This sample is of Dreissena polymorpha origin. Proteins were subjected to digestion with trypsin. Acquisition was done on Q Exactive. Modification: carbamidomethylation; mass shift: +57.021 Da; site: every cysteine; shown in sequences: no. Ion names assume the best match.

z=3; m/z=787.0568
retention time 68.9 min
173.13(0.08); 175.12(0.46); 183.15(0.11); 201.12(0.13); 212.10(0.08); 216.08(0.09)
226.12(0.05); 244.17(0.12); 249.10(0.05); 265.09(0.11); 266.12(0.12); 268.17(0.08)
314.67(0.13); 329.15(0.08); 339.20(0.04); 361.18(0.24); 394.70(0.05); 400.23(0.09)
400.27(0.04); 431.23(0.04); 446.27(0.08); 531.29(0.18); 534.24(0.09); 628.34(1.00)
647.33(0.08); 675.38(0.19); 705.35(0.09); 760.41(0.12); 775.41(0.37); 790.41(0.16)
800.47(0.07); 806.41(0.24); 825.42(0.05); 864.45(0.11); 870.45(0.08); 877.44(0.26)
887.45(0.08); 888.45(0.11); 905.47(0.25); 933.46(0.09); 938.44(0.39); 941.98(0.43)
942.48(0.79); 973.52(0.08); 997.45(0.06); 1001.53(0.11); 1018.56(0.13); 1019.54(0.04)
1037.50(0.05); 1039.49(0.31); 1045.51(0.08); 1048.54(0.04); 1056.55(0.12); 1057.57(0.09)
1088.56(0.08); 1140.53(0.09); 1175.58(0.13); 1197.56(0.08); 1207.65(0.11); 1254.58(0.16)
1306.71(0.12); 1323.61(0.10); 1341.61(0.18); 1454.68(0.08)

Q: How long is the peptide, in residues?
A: Its length is 22 residues.

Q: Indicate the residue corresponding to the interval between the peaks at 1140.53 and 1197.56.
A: gap=57.03; residue=glycine (G); residue mass=57.02

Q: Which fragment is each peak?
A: int TV-CO 173.13, y1+ 175.12, int TV 201.12, b2-H2O+ 226.12, int TM[Dioxidation] 265.09, int PGI 268.17, y6++ 314.67, b3-H2O+ 339.20, y3+ 361.18, b7-H2O++ 394.70, y5+ 531.29, y6+ 628.34, b6+ 705.35, y7+ 775.41, b7+ 806.41, b8-NH3+ 888.45, b8+ 905.47, y8+ 938.44, b9-NH3+ 1001.53, b9+ 1018.56, y9+ 1039.49, b10-NH3+ 1088.56, y10+ 1140.53, y11+ 1197.56, y12+ 1254.58, y13-H2O+ 1323.61, y13+ 1341.61, y14+ 1454.68

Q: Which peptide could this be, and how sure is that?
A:
* KDLYANTVLSGGTTM[Dioxidation]FPGIADR - 90%

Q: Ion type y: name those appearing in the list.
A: y1, y3, y5, y6, y7, y8, y9, y10, y11, y12, y13 and y14.

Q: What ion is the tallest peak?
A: The m/z 628.34 peak is y6+, meaning the last 6 residues (PGIADR), charge 1+.